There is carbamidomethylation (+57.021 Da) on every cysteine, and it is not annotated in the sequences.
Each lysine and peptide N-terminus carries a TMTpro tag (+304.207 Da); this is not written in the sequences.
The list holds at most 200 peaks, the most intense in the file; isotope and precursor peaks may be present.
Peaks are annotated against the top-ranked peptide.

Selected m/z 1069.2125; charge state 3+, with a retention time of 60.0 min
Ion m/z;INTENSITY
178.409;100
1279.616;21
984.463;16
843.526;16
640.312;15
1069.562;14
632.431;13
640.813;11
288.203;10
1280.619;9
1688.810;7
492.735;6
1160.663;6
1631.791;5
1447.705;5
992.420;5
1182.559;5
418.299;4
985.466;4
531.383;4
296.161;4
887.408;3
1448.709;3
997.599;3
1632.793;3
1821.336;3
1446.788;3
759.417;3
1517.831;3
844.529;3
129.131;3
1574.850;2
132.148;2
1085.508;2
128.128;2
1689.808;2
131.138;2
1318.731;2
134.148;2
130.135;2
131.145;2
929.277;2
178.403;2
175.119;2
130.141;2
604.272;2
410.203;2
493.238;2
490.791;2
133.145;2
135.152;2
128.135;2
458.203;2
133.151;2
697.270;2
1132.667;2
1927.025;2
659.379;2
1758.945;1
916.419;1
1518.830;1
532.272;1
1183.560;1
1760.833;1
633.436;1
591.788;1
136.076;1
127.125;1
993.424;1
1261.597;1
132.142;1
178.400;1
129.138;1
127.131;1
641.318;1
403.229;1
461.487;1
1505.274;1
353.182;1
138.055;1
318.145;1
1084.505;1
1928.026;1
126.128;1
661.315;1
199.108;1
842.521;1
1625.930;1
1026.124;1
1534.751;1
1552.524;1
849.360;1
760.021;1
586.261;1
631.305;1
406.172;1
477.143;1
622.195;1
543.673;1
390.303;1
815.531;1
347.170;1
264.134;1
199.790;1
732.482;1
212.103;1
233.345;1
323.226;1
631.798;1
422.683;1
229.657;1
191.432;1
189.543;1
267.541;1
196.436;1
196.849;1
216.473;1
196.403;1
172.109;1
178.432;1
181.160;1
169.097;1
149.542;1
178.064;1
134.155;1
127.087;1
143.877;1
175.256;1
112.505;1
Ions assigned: 175.119: y(1) +R, 288.203: y(2) +L, 403.229: y(3) +D, 532.272: y(4) +E, 661.315: y(5) +E, 887.408: y(7) +PE, 984.463: y(8) +P, 492.735: y(8)^2+, 1085.508: y(9) +T, 1182.559: y(10) +P, 591.788: y(10)^2+, 1279.616: y(11) +P, 640.312: y(11)^2+, 1447.705: y(13) +PA, 1534.751: y(14) +S, 1631.791: y(15) +P, 1688.810: y(16) +G, 418.299: b(1) +L, 531.383: b(2) +L, 632.431: b(3) +T, 843.526: b(5) +PN, 997.599: b(7) +PG, 1160.663: b(8) +Y, 1318.731: b(10) +GT, 1446.788: b(11) +Q, 1517.831: b(12) +A, 1574.850: b(13) +G, 1758.945: b(15) +PS, 1927.025: b(17) +PA, 1261.597: y(11)-H2O, 631.305: y(11)-H2O^2+, 631.798: y(11)-NH3^2+, 390.303: a(1), 815.531: a(5), 1132.667: a(8), 169.097: int PA, 199.108: int TP, 212.103: int PN, 296.161: int PPT, 318.145: int PGY, 353.182: int PSPA, 410.203: int TPNP, 586.261: int PNPGYG, 604.272: int PGYGTQ, 697.270: int PPEEED, 136.076: immonium Y, 126.128: tag reporter, 127.125: tag reporter, 127.131: tag reporter, 128.128: tag reporter, 128.135: tag reporter, 129.131: tag reporter, 129.138: tag reporter, 130.135: tag reporter, 130.141: tag reporter, 131.138: tag reporter, 131.145: tag reporter, 132.142: tag reporter, 132.148: tag reporter, 133.145: tag reporter, 133.151: tag reporter, 134.148: tag reporter, 134.155: tag reporter, 135.152: tag reporter, 493.238: y(8)^2+ isotope, 633.436: b(3) isotope, 640.813: y(11)^2+ isotope, 641.318: y(11)^2+ 2nd isotope, 844.529: b(5) isotope, 985.466: y(8) isotope, 1183.560: y(10) isotope, 1280.619: y(11) isotope, 1448.709: y(13) isotope, 1518.830: b(12) isotope, 1632.793: y(15) isotope, 1689.808: y(16) isotope, 1928.026: b(17) isotope
Proposed peptides: {"LLTPNPGYGTQAGPSPAPPTPPEEEDLR": "99%"}
Calculated monoisotopic mass: 3204.6264 Da | Mass error: -3.3 ppm | Cleavages seen: 22 of 27 | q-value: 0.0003 | Measured neutral mass: 3204.616 Da

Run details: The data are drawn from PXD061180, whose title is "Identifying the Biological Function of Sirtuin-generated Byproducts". Taxonomy: Homo sapiens. Sample conditions: strain: HCT116; material: cell lysate; extract: soluble fraction after 48-58 °C heat gradient; multiplexed treatments: water control, O-acetyl-ADP-ribose, ADP-ribose, nicotinamide, NAD, AMP (1 mM each). The sample was digested using trypsin. The instrument was Orbitrap Fusion Lumos, and the fragmentation method was HCD.